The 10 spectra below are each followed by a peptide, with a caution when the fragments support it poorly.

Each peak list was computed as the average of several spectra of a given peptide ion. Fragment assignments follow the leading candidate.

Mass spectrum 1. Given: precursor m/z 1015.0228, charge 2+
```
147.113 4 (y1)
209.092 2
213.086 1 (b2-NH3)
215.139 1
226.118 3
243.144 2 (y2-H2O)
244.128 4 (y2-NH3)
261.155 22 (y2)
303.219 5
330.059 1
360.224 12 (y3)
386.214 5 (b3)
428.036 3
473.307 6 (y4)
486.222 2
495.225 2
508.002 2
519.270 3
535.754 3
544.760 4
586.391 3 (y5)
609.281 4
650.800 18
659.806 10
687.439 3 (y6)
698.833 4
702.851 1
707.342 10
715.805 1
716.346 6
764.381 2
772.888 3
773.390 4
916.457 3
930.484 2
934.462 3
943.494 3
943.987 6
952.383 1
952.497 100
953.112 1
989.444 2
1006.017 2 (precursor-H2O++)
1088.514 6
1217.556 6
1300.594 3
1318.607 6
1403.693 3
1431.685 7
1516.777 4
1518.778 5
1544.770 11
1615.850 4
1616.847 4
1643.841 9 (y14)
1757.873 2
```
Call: TQRPSTC(+125.05)NTVETLLVNK
Confidence in the match: high
Runners-up: none found

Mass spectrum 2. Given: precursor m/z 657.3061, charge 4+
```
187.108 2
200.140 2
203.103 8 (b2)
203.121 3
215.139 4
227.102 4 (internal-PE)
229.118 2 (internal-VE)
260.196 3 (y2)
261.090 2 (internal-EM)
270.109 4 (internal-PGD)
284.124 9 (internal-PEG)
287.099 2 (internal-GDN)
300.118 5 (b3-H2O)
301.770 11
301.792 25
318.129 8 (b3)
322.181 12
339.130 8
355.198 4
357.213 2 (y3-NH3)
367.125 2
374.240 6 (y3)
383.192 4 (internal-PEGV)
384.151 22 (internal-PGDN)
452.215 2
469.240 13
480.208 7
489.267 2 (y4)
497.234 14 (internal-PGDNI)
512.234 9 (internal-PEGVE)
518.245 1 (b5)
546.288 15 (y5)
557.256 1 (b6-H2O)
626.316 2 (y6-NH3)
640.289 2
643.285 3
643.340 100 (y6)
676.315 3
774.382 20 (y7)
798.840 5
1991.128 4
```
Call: TTDVTGT(+79.97)IELPEGVEMVMPGDNIK
Confidence in the match: moderate
Runners-up: TTDVT(+79.97)GTIELPEGVEMVMPGDNIK - very low

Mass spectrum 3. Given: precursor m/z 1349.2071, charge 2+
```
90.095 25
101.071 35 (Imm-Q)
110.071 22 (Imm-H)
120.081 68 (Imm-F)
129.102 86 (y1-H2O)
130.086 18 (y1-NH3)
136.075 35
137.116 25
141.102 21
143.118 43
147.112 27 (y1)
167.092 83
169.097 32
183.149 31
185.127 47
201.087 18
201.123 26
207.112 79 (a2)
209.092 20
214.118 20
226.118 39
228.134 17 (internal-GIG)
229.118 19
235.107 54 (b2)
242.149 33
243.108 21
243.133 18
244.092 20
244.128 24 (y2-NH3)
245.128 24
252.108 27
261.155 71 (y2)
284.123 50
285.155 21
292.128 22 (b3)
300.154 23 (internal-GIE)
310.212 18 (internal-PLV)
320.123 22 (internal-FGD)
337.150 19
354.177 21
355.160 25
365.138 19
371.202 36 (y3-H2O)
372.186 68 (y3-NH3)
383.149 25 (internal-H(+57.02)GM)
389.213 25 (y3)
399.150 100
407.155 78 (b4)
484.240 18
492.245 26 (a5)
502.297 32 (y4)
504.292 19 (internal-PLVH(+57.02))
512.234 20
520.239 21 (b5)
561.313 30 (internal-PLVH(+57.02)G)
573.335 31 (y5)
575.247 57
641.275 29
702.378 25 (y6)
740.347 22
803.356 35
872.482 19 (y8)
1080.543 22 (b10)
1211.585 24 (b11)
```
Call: SFGDIPLVH(+57.02)GMPFISGIGIEALQNK
Confidence in the match: moderate
Runners-up: SFGDIPLVHGM(+57.02)PFISGIGIEALQNK - very low

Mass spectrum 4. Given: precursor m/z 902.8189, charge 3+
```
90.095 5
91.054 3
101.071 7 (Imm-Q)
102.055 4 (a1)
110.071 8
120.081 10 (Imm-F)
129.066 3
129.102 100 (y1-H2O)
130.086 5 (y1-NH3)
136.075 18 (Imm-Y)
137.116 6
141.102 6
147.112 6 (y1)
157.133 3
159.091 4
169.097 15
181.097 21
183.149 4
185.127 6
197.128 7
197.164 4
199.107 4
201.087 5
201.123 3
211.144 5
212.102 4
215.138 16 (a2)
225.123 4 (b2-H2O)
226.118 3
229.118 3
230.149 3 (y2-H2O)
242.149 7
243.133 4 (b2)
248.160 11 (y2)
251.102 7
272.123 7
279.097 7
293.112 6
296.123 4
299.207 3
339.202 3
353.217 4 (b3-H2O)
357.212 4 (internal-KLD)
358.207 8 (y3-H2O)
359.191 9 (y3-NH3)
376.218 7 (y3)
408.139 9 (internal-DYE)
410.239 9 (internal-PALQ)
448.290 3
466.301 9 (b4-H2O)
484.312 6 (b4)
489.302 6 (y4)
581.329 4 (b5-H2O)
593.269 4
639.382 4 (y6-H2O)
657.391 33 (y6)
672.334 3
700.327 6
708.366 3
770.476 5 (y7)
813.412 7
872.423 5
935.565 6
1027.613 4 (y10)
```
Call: ELKLDYELKPM(+57.02)DFSGIIPALQTK
Confidence in the match: moderate
Runners-up: ELKLDYELK(+57.02)PMDFSGIIPALQTK - very low

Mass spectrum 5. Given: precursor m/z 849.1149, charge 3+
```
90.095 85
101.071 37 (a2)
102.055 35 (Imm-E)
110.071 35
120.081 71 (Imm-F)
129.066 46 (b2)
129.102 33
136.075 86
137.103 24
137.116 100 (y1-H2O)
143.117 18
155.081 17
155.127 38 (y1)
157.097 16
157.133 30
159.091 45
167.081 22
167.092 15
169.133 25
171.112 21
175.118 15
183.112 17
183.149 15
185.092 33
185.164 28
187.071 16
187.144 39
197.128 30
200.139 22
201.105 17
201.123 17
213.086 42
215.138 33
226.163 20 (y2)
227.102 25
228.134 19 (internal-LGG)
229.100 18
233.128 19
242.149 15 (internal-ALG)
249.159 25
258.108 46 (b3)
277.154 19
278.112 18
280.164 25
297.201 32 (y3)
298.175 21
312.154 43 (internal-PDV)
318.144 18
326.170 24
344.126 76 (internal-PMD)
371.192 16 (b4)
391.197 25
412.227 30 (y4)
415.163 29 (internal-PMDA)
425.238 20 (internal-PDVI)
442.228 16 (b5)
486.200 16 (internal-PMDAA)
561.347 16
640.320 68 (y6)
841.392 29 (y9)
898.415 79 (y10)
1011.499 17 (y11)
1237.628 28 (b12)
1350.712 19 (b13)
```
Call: GAELANSFK(+8.01)PDVIIALGGGSPMDAAK(+8.01)
Confidence in the match: very high
Runners-up: none found

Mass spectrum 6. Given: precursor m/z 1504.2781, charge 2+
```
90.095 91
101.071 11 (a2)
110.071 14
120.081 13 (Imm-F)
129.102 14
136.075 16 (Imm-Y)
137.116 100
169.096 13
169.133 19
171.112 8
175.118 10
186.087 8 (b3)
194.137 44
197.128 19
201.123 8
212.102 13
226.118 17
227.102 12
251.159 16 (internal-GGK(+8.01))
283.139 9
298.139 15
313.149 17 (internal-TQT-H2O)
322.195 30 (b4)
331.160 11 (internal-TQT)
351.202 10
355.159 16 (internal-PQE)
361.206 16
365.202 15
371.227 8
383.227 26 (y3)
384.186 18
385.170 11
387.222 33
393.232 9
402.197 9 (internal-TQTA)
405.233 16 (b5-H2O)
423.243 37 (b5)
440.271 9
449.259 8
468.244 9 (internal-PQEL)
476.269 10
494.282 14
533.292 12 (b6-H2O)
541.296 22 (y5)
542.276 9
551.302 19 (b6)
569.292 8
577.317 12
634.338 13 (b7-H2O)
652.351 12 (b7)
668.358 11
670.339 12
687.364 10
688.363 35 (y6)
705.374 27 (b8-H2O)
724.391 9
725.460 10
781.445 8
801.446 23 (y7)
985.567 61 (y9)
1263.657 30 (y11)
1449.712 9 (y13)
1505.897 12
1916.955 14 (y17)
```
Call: AGGK(+8.01)TQTAPVATPQELADYDAIIFGTPTR(+10.01)
Confidence in the match: high
Runners-up: none found

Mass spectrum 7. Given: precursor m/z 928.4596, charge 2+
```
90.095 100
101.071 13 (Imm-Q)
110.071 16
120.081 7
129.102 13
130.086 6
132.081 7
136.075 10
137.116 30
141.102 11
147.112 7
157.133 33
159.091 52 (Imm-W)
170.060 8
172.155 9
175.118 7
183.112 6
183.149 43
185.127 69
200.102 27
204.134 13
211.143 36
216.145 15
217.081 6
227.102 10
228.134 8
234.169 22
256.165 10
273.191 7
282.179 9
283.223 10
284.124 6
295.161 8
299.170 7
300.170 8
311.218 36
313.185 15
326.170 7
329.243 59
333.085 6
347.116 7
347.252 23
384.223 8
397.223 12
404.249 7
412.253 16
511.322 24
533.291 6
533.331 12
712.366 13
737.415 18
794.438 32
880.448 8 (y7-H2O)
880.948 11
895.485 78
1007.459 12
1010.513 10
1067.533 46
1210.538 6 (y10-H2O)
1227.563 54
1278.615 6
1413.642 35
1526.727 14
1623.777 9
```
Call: KPLWCGD(+57.02)TGPE(+57.02)VVQR(+57.02)
Confidence in the match: low
Runners-up: K(+57.02)PLWCGDTGPE(+57.02)VVQR(+57.02) - very low; K(+57.02)PLWCGD(+57.02)TGPEVVQR(+57.02) - very low

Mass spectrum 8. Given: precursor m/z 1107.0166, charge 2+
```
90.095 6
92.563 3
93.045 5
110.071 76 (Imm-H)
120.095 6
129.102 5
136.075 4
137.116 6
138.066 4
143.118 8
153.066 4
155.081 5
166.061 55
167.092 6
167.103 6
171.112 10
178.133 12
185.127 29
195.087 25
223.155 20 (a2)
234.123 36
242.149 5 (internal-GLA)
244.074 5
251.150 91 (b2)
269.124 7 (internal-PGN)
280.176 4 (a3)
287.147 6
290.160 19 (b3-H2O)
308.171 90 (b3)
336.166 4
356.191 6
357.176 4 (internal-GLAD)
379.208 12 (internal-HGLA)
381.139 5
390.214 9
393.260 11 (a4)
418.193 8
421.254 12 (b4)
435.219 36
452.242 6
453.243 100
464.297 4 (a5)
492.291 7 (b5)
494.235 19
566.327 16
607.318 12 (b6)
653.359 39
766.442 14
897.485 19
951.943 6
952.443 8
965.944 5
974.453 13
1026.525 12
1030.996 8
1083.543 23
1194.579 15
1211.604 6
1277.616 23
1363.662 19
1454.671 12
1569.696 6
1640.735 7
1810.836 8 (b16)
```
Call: IHGLADC(+57.02)M(+57.02)QGEMISLPGNR(+57.02)
Confidence in the match: moderate
Runners-up: IHGLADC(+57.02)MQGEM(+57.02)ISLPGNR(+57.02) - very low

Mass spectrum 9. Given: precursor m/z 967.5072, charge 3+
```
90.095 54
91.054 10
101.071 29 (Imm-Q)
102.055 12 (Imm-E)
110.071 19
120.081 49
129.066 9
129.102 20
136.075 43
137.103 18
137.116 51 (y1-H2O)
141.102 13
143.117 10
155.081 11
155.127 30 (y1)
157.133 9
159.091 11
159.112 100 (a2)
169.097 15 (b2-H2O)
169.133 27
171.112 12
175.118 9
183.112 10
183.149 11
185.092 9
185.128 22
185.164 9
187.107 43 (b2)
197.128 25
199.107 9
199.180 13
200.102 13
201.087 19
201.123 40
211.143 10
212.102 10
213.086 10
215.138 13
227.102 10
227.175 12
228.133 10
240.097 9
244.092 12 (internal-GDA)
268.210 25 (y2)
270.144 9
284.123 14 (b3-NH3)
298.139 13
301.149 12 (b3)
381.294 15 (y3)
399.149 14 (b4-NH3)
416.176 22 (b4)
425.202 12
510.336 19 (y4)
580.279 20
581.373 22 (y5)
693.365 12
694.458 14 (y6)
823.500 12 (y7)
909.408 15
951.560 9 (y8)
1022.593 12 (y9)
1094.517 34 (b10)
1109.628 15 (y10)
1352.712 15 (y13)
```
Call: SVNDVK(+8.01)ADEQILDIGDASAQELAEILK(+8.01)
Confidence in the match: very high
Runners-up: none found

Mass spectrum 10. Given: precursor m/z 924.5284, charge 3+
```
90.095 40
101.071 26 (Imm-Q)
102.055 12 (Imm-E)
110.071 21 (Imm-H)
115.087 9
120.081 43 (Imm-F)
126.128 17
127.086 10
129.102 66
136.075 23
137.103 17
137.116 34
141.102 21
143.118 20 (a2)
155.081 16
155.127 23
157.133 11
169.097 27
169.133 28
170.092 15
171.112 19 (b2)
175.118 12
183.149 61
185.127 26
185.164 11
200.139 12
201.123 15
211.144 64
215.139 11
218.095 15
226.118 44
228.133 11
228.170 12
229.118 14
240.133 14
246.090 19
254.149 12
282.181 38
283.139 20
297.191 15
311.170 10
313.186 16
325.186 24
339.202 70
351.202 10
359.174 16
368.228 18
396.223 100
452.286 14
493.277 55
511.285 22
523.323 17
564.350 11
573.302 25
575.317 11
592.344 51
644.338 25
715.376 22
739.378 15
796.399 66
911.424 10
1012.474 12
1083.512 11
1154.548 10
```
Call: LGANPVPLQLA(+42.05)IGAEEHFTGVVDLVK(+42.05)
Confidence in the match: low
Runners-up: NIPPLLQIFFWYFAVLRNLPGPR - very low

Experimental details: This one is from Escherichia coli. Fragmentation technique: HCD.